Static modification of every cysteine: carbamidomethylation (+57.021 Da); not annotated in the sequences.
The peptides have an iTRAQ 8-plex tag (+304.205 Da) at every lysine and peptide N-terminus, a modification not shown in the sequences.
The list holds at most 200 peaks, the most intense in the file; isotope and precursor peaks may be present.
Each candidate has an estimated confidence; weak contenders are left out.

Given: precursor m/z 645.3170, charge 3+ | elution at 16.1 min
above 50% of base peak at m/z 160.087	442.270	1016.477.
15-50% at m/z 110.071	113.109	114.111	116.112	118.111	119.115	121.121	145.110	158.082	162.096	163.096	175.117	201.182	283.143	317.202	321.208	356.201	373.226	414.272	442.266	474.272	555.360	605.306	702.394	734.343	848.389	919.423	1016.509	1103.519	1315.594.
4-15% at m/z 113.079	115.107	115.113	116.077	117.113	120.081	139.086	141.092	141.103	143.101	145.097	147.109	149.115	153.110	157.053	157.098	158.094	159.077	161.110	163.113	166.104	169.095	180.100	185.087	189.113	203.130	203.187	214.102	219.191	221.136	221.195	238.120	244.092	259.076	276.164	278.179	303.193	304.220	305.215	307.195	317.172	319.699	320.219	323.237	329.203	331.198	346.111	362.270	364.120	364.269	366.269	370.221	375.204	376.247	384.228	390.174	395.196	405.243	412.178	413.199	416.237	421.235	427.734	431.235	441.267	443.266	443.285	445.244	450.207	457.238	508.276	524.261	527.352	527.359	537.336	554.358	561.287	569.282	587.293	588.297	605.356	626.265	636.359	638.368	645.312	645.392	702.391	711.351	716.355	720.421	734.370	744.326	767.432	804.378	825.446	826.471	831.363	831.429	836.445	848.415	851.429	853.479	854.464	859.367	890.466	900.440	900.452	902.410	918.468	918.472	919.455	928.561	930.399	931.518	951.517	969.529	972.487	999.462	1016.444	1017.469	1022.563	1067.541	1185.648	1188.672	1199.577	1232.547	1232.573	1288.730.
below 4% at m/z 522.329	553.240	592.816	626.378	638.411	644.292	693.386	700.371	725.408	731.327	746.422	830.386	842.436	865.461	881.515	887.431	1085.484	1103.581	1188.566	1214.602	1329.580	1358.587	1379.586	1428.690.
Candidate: HLM[Oxidation]ESPANEMTPTR
Conf.: 0.99
Modifications: oxidation on M3
Calculated mass: 1932.9340 Da
Precursor mass error: -2.5 ppm
Matched intensity: 44%
Cleavages seen: 13 of 13
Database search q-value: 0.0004
Organism: Mus musculus
Residues whose order the peaks leave open: none
Identified fragments:
b1	442.270
y9	1016.477
y7	848.389
y5	605.306
y8	919.423
a1	414.272
imm. H	110.071
b2	555.360
y10	1103.519
b3	702.394
y3	373.226
reporter ion	119.115
reporter ion	121.121
reporter ion	118.111
reporter ion	116.112
y1	175.117
y4	474.272
y6	734.343
y12-CH4SO	1315.594
reporter ion	113.109
reporter ion	114.111
reporter ion	117.113
b5-H2O	900.452
reporter ion	115.107
y7-NH3	831.363
b5	918.468
b4	831.429
y9-NH3	999.462
b2^2+	278.179
int. PANE	412.178
int. PA-CO	141.103
y11	1232.547
int. NE	244.092
prec^3+	645.312
b5-CH4SO	854.464
b4-CH4SO	767.432
y4-NH3	457.238
a2	527.359
b6-CH4SO	951.517
y1-NH3	158.094
y8-NH3	902.410
int. PA	169.095
a5	890.466
reporter ion	115.113
y2	276.164
y5-H2O	587.293
b2-H2O	537.336
y5-H2O iso1	588.297
y10-H2O	1085.484
y7-H2O	830.386
y12	1379.586

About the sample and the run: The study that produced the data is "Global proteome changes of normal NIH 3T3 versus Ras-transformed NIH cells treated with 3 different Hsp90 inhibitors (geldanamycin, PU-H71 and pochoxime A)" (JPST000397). The biological source of the sample is Mus musculus. Sample conditions: material: cultured fibroblast cells; time: 24 h treatment; medium: DMEM with 10% fetal bovine serum; mixed in run: normal NIH-3T3 and Ras-transformed NIH-3T3 cells treated with vehicle (DMSO), geldanamycin, PU-H71 or pochoxime A. Proteolytic enzyme: trypsin. MS used: TripleTOF 5600.